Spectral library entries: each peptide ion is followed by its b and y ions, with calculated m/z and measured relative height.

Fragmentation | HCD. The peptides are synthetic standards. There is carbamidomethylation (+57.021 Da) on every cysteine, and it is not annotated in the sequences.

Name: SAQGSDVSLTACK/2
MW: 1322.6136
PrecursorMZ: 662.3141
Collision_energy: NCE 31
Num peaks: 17
147.113 264 y1
159.076 475 b2
287.135 144 b3
307.143 378 y2
344.156 121 b4
378.181 385 y3
479.228 456 y4
546.215 64 b6
583.280 155 y11^2
592.312 267 y5
645.284 91 b7
679.344 854 y6
778.413 302 y7
893.440 325 y8
980.472 290 y9
1037.493 999 y10
1165.552 80 y11

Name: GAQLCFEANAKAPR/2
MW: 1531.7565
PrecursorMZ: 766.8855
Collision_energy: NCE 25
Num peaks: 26
129.066 127 b2
175.119 50 y1
257.124 999 b3
272.172 629 y2
343.209 742 y3
370.208 363 b4
471.304 186 y4
530.239 229 b5
542.341 156 y5
582.285 344 y10^2
638.827 624 y11^2
656.384 245 y6
677.308 117 b6
702.856 473 y12^2
727.421 483 y7
738.375 118 y13^2
806.350 110 b7
856.464 513 y8
877.387 84 b8
991.430 44 b9
1003.532 792 y9
1062.467 131 b10
1163.563 960 y10
1190.562 102 b11
1261.599 277 b12
1276.647 372 y11

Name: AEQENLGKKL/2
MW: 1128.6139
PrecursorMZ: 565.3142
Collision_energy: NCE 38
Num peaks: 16
132.102 126 y1
201.087 994 b2
260.197 999 y2
329.146 281 b3
388.292 242 y3
445.313 658 y4
458.188 112 b4
465.274 75 y8^2
529.796 56 y9^2
558.397 321 y5
572.231 54 b5
672.440 475 y6
685.315 68 b6
801.483 554 y7
929.541 336 y8
1058.584 34 y9

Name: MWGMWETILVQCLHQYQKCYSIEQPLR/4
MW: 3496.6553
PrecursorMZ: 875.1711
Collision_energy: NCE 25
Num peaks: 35
175.119 86 y1
318.127 825 b2
375.149 883 b3
385.256 89 y3
506.189 153 b4
513.314 123 y4
642.357 148 y5
647.335 77 y10^2
692.268 87 b5
708.344 55 y16^3
711.364 62 y11^2
755.441 81 y6
784.053 150 y18^3
792.896 123 y12^2
821.747 126 y19^3
842.473 288 y7
856.925 124 y13^2
859.442 216 y20^3
893.124 338 y21^3
925.454 127 y14^2
936.139 402 y22^3
981.996 87 y15^2
998.165 627 y23^3
1005.536 192 y8
1041.845 92 y24^3
1060.852 999 y25^3
1122.879 159 y26^3
1126.041 291 y17^2
1165.567 148 y9
1175.575 390 y18^2
1232.117 453 y19^2
1288.659 101 y20^2
1339.183 216 y21^2
1403.704 91 y22^2
1496.744 59 y23^2

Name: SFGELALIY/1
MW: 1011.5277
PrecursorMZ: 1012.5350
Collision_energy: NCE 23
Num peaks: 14
182.081 3 y1
235.108 6 b2
292.129 3 b3
295.165 25 y2
408.249 9 y3
421.172 39 b4
479.286 26 y4
534.256 90 b5
592.370 25 y5
605.293 391 b6
718.377 999 b7
721.413 5 y6
778.435 14 y7
831.461 745 b8

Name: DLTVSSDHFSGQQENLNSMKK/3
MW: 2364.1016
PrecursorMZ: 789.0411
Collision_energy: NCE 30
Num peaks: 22
147.113 154 y1
229.118 760 b2
275.208 139 y2
330.166 535 b3
406.248 52 y3
493.280 134 y4
607.323 193 y5
638.819 55 y11^2
720.407 109 y6
755.870 65 y13^2
824.399 278 y14^2
834.450 237 y7
881.912 90 y15^2
925.429 214 y16^2
963.493 203 y8
968.945 999 y17^2
1018.479 451 y18^2
1069.003 497 y19^2
1091.551 123 y9
1276.631 84 y11
1363.663 154 y12
1510.732 75 y13

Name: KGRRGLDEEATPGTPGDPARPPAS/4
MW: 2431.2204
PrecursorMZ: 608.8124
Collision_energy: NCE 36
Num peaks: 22
106.050 152 y1
177.087 23 y2
274.140 23 y3
348.195 348 y7^2
371.193 155 y4
392.233 179 b7^2
456.754 34 b8^2
482.746 428 y10^2
521.275 83 b9^2
527.294 49 y5
556.794 71 b10^2
607.318 287 b11^2
655.844 26 b12^2
684.355 337 b13^2
695.383 999 y7
734.879 282 b14^2
783.458 42 b7
810.410 135 y8
811.916 26 b16^2
867.432 189 y9
869.429 201 b17^2
964.485 115 y10

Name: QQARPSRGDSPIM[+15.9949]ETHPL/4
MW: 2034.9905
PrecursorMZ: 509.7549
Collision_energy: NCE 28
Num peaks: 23
229.155 322 y2
332.837 14 b9^3
361.848 58 b10^3
366.214 64 y3
372.173 55 y6^2
394.199 71 b11^3
467.261 84 y4
477.242 26 y8^2
480.905 12 b13^3
498.752 94 b9^2
518.252 21 y14^3
542.268 999 b10^2
570.286 21 y15^3
590.794 37 b11^2
593.965 53 y16^3
596.304 181 y5
647.337 397 b12^2
720.854 35 b13^2
743.339 478 y6
776.875 17 y14^2
785.376 17 b14^2
835.899 18 b15^2
856.423 16 y7

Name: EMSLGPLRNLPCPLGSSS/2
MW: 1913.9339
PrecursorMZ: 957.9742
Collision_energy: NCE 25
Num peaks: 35
193.082 35 y2
261.090 26 b2
280.114 22 y3
337.135 56 y4
348.122 62 b3
461.206 29 b4
518.228 55 b5
547.272 946 y6
556.300 11 b10^2
604.826 22 b11^2
684.842 100 b12^2
699.364 65 y13^2
707.303 65 y7
727.875 150 y14^2
728.365 105 b7
733.368 80 b13^2
784.417 110 y15^2
789.910 381 b14^2
804.356 999 y8
818.421 228 b15^2
827.933 152 y16^2
861.937 231 b16^2
884.466 84 b8
905.453 121 b17^2
917.440 81 y9
998.509 91 b9
1031.483 37 y10
1111.593 942 b10
1187.584 86 y11
1208.646 47 b11
1368.676 545 b12
1397.721 115 y13
1454.742 150 y14
1578.813 56 b14
1654.858 12 y16

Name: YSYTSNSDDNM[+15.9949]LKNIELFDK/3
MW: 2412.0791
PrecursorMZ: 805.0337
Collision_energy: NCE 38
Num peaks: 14
147.113 547 y1
251.103 699 b2
262.140 999 y2
409.208 808 y3
522.292 469 y4
651.335 314 y5
690.863 43 y11^2
748.377 102 y12^2
764.419 160 y6
849.406 28 y14^2
878.462 461 y7
1000.467 29 y17^2
1006.557 257 y8
1119.641 162 y9

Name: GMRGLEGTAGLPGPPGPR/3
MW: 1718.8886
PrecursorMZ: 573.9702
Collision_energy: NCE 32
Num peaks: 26
175.119 18 y1
213.627 8 y4^2
262.153 201 y5^2
290.664 7 y6^2
339.190 327 y7^2
345.170 5 b3
395.732 8 y8^2
402.192 6 b4
426.246 66 y4
437.216 11 b9^2
465.727 30 b10^2
515.276 8 b5
522.269 12 b11^2
523.299 84 y5
580.320 170 y6
644.318 55 b6
677.373 999 y7
701.340 23 b7
790.457 16 y8
802.388 30 b8
847.478 61 y9
873.425 29 b9
918.516 12 y10
930.446 451 b10
1043.530 166 b11
1197.604 10 b13

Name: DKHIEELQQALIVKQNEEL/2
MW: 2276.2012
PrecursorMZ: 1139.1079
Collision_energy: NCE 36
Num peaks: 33
132.102 42 y1
244.129 198 b2
261.145 45 y2
381.188 509 b3
390.187 24 y3
494.272 581 b4
504.230 37 y4
561.283 106 b9^2
596.801 379 b10^2
623.315 434 b5
632.289 168 y5
653.344 257 b11^2
709.886 76 b12^2
752.357 450 b6
759.420 35 b13^2
760.384 999 y6
859.452 490 y7
865.441 395 b7
887.497 89 b15^2
944.518 61 b16^2
972.536 183 y8
993.500 359 b8
1009.039 66 b17^2
1017.547 55 y17^2
1073.561 55 b18^2
1085.620 97 y9
1121.559 213 b9
1156.657 58 y10
1192.596 398 b10
1284.716 30 y11
1305.680 345 b11
1418.764 188 b12
1517.832 43 b13